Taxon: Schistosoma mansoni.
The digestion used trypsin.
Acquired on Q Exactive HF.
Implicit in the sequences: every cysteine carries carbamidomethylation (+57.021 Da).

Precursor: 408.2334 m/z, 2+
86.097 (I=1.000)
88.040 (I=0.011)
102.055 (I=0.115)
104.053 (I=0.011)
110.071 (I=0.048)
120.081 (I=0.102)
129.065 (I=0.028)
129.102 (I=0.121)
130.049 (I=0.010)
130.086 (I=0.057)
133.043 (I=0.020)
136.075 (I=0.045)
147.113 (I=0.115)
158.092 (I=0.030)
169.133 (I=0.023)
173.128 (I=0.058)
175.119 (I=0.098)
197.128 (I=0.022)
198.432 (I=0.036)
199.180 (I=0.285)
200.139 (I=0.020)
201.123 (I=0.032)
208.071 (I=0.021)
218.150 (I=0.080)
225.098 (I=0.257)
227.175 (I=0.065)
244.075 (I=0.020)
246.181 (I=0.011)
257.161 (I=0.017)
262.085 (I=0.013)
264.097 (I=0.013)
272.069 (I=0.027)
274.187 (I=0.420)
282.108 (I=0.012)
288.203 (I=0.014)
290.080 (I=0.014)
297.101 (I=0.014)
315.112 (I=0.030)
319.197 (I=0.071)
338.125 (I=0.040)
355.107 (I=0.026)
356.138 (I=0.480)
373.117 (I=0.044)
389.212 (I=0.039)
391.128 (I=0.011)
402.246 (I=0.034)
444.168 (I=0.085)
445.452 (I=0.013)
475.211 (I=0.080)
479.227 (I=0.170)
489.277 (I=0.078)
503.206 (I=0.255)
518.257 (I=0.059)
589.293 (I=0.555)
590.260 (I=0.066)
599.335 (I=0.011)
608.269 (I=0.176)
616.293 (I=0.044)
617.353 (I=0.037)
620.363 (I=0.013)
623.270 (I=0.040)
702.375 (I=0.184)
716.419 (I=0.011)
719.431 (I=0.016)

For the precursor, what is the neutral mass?
Result 814.452 Da; calc: (m/z − 1.00728) × 2.

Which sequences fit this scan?
LLAEDVR, probability 99%

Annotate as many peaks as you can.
{"86.10": "imm L/I", "88.04": "imm D", "102.06": "imm E", "158.09": "y1-NH3+", "175.12": "y1+", "199.18": "a2+", "227.18": "b2+", "257.16": "y2-NH3+", "274.19": "y2+", "389.21": "y3+", "518.26": "y4+", "589.29": "y5+", "702.38": "y6+"}
Looks chimeric with: SHMFIECTAK/3 at m/z 408.52, with y1+ 147.11, y2+ 218.15, b2+ 225.10, y3+ 319.20, b3+ 356.14, y4+ 479.23, b4+ 503.21, y5+ 608.27, b5+ 616.29